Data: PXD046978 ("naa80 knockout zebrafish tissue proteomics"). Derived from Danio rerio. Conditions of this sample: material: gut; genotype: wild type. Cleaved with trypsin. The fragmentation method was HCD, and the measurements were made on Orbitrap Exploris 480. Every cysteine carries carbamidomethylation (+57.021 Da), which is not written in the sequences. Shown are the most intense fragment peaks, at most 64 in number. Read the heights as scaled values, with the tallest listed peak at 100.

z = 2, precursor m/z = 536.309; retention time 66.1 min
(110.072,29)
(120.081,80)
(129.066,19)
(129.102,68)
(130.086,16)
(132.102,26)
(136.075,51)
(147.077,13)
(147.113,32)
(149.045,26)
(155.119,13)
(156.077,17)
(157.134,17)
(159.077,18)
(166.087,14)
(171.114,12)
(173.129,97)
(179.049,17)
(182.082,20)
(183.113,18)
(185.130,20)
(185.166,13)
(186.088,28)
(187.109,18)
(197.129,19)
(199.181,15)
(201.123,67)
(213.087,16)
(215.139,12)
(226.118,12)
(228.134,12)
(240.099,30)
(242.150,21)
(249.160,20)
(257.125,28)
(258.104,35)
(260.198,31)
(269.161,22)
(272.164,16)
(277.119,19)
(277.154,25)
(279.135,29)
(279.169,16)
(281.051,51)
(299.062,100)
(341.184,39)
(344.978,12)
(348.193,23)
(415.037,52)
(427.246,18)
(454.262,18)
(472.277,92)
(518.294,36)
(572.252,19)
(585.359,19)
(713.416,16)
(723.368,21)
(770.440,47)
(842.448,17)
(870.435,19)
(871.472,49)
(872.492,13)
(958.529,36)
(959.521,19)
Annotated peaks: 132.102 y1+ +L, 260.198 y2+ +K, 472.277 y4+ +PD, 585.359 y5+ +L, 713.416 y7+ +GA, 770.440 y8+ +G, 958.529 y10+ +ST, 201.123 b2+ +LS, 454.262 y4-H2O+, 427.246 y9-H2O++, 183.113 b2-H2O+, 341.184 b4-H2O+, 173.129 a2+, 186.088 int(GGA), 242.150 int(GAL)
Proposed peptide: LSTGGALPDKL (0.99)
Explained intensity: 31%; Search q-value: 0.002; From protein: Elastase 3 like isoform X1 (ela3l, A0A8M9QDY3); Precursor neutral mass: 1070.603 Da